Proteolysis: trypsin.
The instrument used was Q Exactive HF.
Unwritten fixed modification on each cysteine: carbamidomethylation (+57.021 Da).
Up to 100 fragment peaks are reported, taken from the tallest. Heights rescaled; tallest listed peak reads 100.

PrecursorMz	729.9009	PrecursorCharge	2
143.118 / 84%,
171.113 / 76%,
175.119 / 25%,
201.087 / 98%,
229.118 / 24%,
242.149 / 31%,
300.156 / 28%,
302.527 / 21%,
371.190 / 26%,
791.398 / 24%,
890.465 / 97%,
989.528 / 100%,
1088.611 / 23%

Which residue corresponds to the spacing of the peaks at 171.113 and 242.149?
gap=71.036; residue=alanine (A); residue mass=71.037

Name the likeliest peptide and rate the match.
{"GLAEVVVSEFGPVR": "99%"}

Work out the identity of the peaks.
143.12 is a2; 171.11 is b2; 175.12 is y1; 201.09 is internal AE; 229.12 is internal EV; 242.15 is b3; 300.16 is internal AEV; 371.19 is b4; 791.40 is y7; 890.47 is y8; 989.53 is y9; 1088.61 is y10

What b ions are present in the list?
b2, b3 and b4.